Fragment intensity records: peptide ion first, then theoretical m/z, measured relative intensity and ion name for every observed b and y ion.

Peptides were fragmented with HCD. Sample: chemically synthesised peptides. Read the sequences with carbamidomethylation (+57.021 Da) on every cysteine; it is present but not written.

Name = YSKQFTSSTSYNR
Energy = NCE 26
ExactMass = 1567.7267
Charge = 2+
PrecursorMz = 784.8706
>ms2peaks
175.119 / 61 y1, 251.103 / 62 b2, 289.162 / 51 y2, 379.198 / 288 b3, 452.225 / 58 y3,
507.256 / 527 b4, 539.257 / 107 y4, 595.775 / 24 y10++, 640.305 / 123 y5, 654.325 / 232 b5,
659.823 / 1000 y11++, 703.339 / 368 y12++, 727.337 / 201 y6, 755.372 / 109 b6, 814.369 / 430 y7,
842.404 / 41 b7, 915.417 / 666 y8, 929.436 / 20 b8, 1030.484 / 20 b9, 1062.485 / 841 y9,
1117.516 / 14 b10, 1190.544 / 623 y10, 1280.579 / 12 b11, 1318.639 / 38 y11, 1394.622 / 12 b12,
1405.671 / 4 y12

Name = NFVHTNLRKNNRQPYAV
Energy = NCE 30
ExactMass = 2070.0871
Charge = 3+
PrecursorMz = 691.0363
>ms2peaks
118.086 / 19 y1, 189.123 / 12 y2, 262.119 / 236 b2, 361.187 / 144 b3, 498.246 / 39 b4,
623.344 / 21 y10++, 679.886 / 27 y11++, 736.908 / 74 y12++, 787.432 / 378 y13++, 811.935 / 17 b13++,
847.442 / 97 y7, 855.961 / 1000 y14++, 905.495 / 500 y15++, 977.511 / 19 b16++, 979.029 / 23 y16++

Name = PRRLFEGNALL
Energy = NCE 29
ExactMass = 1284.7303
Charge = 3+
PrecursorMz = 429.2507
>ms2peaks
132.102 / 267 y1, 245.186 / 23 y2, 254.161 / 4 b2, 335.711 / 3 b5++, 400.232 / 30 b6++,
410.262 / 2 b3, 428.743 / 31 b7++, 485.764 / 537 b8++, 521.283 / 1000 b9++, 577.825 / 283 b10++,
970.522 / 5 b8, 1041.559 / 11 b9

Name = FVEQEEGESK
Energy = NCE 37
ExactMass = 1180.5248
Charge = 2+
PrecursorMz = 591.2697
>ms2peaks
147.113 / 323 y1, 234.145 / 803 y2, 247.144 / 580 b2, 363.187 / 128 y3, 376.187 / 51 b3,
420.209 / 670 y4, 549.251 / 413 y5, 678.294 / 504 y6, 806.353 / 253 y7, 935.395 / 1000 y8,
1034.464 / 183 y9

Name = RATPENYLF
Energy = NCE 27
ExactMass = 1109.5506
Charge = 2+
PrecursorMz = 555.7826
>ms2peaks
166.086 / 247 y1, 213.627 / 1 b4++, 228.146 / 7 b2, 278.148 / 23 b5++, 279.170 / 147 y2,
329.193 / 62 b3, 335.169 / 95 b6++, 416.701 / 196 b7++, 442.234 / 7 y3, 473.243 / 19 b8++,
555.289 / 104 b5, 669.331 / 642 b6, 782.372 / 13 y6, 832.395 / 1000 b7, 883.420 / 2 y7,
945.479 / 280 b8

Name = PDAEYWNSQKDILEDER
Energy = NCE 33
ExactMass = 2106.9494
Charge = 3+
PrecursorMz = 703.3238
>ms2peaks
175.119 / 305 y1, 213.087 / 890 b2, 284.124 / 441 b3, 304.162 / 868 y2, 413.167 / 381 b4,
419.188 / 216 y3, 509.264 / 140 y8++, 548.231 / 488 y4, 573.293 / 36 y9++, 576.230 / 222 b5,
616.810 / 108 y10++, 661.315 / 670 y5, 667.786 / 192 b11++, 673.831 / 275 y11++, 762.309 / 111 b6,
766.871 / 432 y12++, 774.399 / 555 y6, 848.402 / 558 y13++, 876.352 / 44 b7, 889.426 / 1000 y7,
912.924 / 241 y14++, 948.442 / 536 y15++, 963.384 / 35 b8, 1005.956 / 605 y16++, 1017.521 / 463 y8,
1145.580 / 160 y9, 1232.612 / 281 y10, 1346.655 / 295 y11, 1532.734 / 47 y12

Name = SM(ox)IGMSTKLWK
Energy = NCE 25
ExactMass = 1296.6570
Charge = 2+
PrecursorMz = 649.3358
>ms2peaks
147.113 / 567 y1, 235.075 / 881 b2, 333.192 / 122 y2, 348.159 / 156 b3, 532.302 / 382 y9++,
762.451 / 430 y6, 950.513 / 1000 y8, 965.479 / 134 b9, 1063.597 / 752 y9, 1151.559 / 183 b10

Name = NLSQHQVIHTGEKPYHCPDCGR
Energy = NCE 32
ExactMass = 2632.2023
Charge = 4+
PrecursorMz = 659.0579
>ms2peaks
175.119 / 153 y1, 228.134 / 442 b2, 302.629 / 82 y5++, 392.171 / 488 y3, 451.174 / 85 y7++,
580.284 / 340 b5, 581.232 / 107 y9++, 604.251 / 1000 y5, 645.279 / 128 y10++, 677.327 / 429 b17+++,
685.316 / 111 y17+++, 731.002 / 640 y18+++, 738.311 / 134 y12++, 764.281 / 341 y6, 788.835 / 830 y13++,
802.699 / 755 y20+++, 807.411 / 128 b7, 857.365 / 467 y14++, 913.907 / 169 y15++, 920.495 / 139 b8,
963.441 / 353 y16++, 1027.470 / 161 y17++, 1161.456 / 279 y9

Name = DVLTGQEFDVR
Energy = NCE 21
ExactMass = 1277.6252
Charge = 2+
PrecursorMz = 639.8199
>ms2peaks
175.119 / 56 y1, 215.103 / 537 b2, 274.187 / 153 y2, 328.187 / 364 b3, 389.214 / 65 y3,
397.196 / 7 y6++, 425.706 / 12 y7++, 429.234 / 290 b4, 476.230 / 131 y8++, 486.256 / 24 b5,
532.772 / 1000 y9++, 536.283 / 98 y4, 582.306 / 14 y10++, 614.314 / 45 b6, 665.325 / 130 y5,
743.357 / 45 b7, 793.384 / 108 y6, 850.405 / 576 y7, 890.425 / 22 b8, 951.453 / 692 y8,
1005.452 / 25 b9, 1064.537 / 204 y9, 1104.521 / 17 b10

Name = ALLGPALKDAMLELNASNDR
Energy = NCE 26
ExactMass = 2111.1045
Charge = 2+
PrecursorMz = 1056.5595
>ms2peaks
175.119 / 426 y1, 452.287 / 72 b5, 491.221 / 87 y4, 523.324 / 128 b6, 636.408 / 367 b7,
676.301 / 189 y6, 764.503 / 92 b8, 789.385 / 321 y7, 879.446 / 558 y16++, 907.957 / 1000 y17++,
918.428 / 226 y8, 950.567 / 97 b10, 964.499 / 799 y18++, 1031.512 / 258 y9, 1081.607 / 117 b11,
1162.552 / 123 y10, 1233.589 / 267 y11, 1323.734 / 83 b13, 1348.616 / 458 y12, 1476.711 / 283 y13

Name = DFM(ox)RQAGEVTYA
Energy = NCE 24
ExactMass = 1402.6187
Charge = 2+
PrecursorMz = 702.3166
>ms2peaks
253.118 / 1000 y2, 263.103 / 29 b2, 354.166 / 397 y3, 453.234 / 112 y4, 476.203 / 301 b8++,
525.737 / 305 b9++, 566.239 / 31 b4, 576.261 / 759 b10++, 657.793 / 147 b11++, 694.298 / 97 b5,
765.335 / 251 b6, 822.356 / 79 b7, 951.399 / 584 b8, 994.495 / 30 y9, 1050.467 / 826 b9,
1151.515 / 857 b10

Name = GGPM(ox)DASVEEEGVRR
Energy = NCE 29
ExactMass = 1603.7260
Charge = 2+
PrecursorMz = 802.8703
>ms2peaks
175.119 / 110 y1, 212.103 / 16 b3, 331.220 / 12 y2, 359.138 / 18 b4, 474.165 / 31 b5,
487.310 / 86 y4, 530.773 / 25 y9++, 545.202 / 22 b6, 566.291 / 1000 y10++, 616.353 / 70 y5,
623.805 / 39 y11++, 632.234 / 17 b7, 731.303 / 15 b8, 745.395 / 82 y6, 745.849 / 65 y13++,
774.360 / 17 y14++, 860.345 / 23 b9, 874.438 / 20 y7, 973.506 / 18 y8, 989.388 / 11 b10,
1060.538 / 31 y9, 1118.431 / 12 b11, 1131.575 / 34 y10, 1246.602 / 16 y11, 1430.622 / 35 b14